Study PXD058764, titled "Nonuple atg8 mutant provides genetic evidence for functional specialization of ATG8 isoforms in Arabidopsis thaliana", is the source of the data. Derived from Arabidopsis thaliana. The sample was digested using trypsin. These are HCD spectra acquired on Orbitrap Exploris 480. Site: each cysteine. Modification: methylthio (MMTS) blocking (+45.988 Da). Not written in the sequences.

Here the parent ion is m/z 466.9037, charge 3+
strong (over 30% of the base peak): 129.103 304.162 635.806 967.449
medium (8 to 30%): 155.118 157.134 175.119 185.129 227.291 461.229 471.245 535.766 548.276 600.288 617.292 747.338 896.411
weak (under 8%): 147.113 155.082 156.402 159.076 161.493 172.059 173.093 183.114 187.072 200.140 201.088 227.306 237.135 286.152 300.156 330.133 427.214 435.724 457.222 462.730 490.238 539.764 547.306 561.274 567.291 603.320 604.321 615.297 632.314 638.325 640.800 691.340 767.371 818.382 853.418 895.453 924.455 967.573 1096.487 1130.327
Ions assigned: int AE-28 = 173.093; y1 = 175.119; b2-17 = 183.114; b2 = 200.140; int AE = 201.088; y2-18 = 286.152; y2 = 304.162; int AEE = 330.133; y7-17^2+ = 427.214; y7^2+ = 435.724; p-17^3+ = 461.229; y8-17^2+ = 462.730; y8^2+ = 471.245; y9^2+ = 535.766; b10-17^2+ = 539.764; b10^2+ = 548.276; int PRPTD = 567.291; y10^2+ = 600.288; y5 = 617.292; y11^2+ = 635.806; y7-17 = 853.418; y8-17 = 924.455
Match: KAEEAPRPTDER - 99%
Precursor mass error: -0.5 ppm | Explained intensity: 58% | Residues the ladder does not order: P6-R7, P8-D10